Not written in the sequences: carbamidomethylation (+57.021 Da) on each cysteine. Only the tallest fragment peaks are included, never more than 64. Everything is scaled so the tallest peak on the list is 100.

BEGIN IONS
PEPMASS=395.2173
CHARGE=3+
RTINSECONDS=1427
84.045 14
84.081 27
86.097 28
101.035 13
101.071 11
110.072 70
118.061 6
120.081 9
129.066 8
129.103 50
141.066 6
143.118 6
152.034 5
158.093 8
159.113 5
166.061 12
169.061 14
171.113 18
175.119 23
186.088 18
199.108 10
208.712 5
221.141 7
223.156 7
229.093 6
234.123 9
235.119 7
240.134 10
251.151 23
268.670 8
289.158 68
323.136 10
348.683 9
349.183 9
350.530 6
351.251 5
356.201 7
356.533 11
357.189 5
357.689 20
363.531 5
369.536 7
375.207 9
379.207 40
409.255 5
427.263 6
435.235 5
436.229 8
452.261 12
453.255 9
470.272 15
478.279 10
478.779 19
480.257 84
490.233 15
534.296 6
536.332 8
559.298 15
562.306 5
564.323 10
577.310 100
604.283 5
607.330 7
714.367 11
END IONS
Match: [+43.0058]-GQKIHPTGFR
Estimated confidence: 0.85
Also possible: GQK[+43.0058]IHPTGFR 0.05
These differ only in where the modification sits.
Modified residues: carbamylation on the N-terminus; Molecular formula: C52H82N18O14; Calculated monoisotopic mass: 1182.6258 Da; Explained intensity: 66%; Bonds covered: 8 of 9; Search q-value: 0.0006; Measured neutral mass: 1182.630 Da; Residues the ladder does not order: G8-F9
Annotated peaks, taking the likeliest candidate: 175.119 [y1] | 379.207 [y3] | 480.257 [y4] | 577.310 [y5] | 289.158 [y5 2+] | 714.367 [y6] | 357.689 [y6 2+] | 478.279 [y8 2+] | 101.035 [b1] | 229.093 [b2] | 357.189 [b3] | 470.272 [b4] | 607.330 [b5] | 158.093 [y1-NH3] | 559.298 [y5-H2O] | 348.683 [y6-H2O 2+] | 452.261 [b4-H2O] | 171.113 [int(PT-CO)] | 199.108 [int(PT)] | 223.156 [int(IH-CO)] | 235.119 [int(HP)] | 251.151 [int(IH)] | 84.045 [imm. Q-NH3] | 84.081 [imm. K-NH3] | 86.097 [imm. L/I] | 101.071 [imm. Q] | 110.072 [imm. H] | 120.081 [imm. F]

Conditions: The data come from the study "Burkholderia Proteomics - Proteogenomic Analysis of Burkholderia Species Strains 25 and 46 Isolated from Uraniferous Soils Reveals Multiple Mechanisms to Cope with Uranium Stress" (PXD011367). The sample was sourced from Burkholderia sp. H5.7(2011). Sample details: strain: SRS-46; genome: SAMN08567954; material: cells; treatment: uranyl nitrate; dose: 1000 µM uranium; time: 1 day; medium: 4 M medium with 0.04% yeast extract. Proteins were subjected to digestion with trypsin. Acquired on Q Exactive.